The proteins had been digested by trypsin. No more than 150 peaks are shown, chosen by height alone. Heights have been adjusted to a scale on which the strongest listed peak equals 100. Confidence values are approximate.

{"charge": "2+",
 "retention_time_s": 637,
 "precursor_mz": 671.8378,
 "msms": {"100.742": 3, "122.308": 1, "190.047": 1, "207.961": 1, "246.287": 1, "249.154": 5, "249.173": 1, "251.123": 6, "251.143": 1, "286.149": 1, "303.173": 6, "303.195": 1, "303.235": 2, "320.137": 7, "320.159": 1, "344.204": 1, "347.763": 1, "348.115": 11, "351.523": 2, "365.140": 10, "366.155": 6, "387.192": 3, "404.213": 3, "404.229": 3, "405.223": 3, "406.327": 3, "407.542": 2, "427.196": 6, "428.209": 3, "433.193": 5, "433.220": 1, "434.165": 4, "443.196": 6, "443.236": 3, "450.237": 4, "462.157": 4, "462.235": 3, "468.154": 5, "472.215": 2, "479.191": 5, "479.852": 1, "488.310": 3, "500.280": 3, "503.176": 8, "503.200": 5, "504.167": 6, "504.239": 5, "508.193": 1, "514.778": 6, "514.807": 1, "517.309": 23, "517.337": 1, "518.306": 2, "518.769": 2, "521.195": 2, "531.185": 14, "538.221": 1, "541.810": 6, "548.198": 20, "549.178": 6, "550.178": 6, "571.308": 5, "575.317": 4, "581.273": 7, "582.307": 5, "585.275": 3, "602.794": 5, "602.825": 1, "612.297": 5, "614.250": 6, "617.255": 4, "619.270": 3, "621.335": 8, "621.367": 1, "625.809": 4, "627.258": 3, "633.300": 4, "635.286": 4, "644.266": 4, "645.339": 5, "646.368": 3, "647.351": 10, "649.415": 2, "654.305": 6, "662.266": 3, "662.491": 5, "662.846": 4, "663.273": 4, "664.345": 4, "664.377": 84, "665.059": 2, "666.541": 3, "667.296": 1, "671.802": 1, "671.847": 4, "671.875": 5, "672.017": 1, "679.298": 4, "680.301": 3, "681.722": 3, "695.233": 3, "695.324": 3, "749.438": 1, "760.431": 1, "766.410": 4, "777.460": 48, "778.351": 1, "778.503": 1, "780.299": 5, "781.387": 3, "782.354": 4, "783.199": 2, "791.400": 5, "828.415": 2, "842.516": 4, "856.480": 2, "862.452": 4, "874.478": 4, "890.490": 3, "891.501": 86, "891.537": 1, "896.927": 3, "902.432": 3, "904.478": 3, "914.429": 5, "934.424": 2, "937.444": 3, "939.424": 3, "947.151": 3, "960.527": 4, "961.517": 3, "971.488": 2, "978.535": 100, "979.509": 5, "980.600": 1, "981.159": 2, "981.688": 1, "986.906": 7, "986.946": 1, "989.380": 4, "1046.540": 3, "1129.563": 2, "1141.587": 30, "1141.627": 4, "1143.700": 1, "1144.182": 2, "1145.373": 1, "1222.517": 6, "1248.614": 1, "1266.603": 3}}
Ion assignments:
286.149: y2-17
303.173: y2
348.115: b3-17
365.140: b3
387.192: y3-17
404.229: y3
434.165: b4-18
462.235: int. SNIF
479.191: int. NYSN
500.280: y4-17
517.309: y4
548.198: b5-18
571.308: y9(2+)
646.368: y5-18
647.351: y5-17
662.266: b6-17
662.846: precursor-18(2+)
664.377: y5
679.298: b6
680.301: b6 iso1
760.431: y6-17
777.460: y6
874.478: y7-17
891.501: y7
960.527: y8-18
961.517: y8-17
978.535: y8
1141.587: y9
Leading candidate: SNYSNIFITQR
Certainty: 0.99
Other contenders: nothing close
Modified residues: none | Molecular formula: C59H91N17O19 | Calculated monoisotopic mass: 1341.6677 Da | Error: -5.0 ppm | Matched intensity: 56% | Precursor neutral mass: 1341.661 Da | Order taken from the database: S1-N2, Q10-R11